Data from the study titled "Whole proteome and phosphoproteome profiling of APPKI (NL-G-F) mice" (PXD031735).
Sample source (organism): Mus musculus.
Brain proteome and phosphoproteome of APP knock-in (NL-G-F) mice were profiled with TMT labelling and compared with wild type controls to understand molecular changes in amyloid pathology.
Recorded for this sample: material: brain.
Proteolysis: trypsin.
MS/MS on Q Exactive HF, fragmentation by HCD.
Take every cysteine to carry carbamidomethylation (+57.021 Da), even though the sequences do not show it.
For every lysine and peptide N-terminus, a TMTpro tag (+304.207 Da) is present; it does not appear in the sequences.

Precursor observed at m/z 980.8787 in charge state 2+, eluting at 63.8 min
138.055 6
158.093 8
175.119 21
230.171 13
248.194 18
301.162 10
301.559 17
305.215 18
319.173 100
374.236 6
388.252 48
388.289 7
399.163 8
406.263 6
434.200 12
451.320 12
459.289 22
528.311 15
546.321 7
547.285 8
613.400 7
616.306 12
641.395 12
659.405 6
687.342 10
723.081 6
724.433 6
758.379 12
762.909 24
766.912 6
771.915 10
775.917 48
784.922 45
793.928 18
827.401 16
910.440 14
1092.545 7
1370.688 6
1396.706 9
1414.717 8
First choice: TAS(+79.97)LT(+79.97)S(+79.97)AAS(+79.97)IDGSR
P(correct): 0.50
Next best: T(+79.97)ASLT(+79.97)S(+79.97)AAS(+79.97)IDGSR (0.45)
Marked peaks (top candidate):
- 319.173: y3
- 459.289: b2-H2O
- 175.119: y1
- 305.215: intact tag
- 758.379: y8-H3PO4
- 616.306: a3
- 434.200: y4
- 687.342: y7-H3PO4
- 301.162: y3-H2O
- 158.093: y1-NH3
- 547.285: y5
- 546.321: b3-H3PO4
- 406.263: b1
- 659.405: b4-H3PO4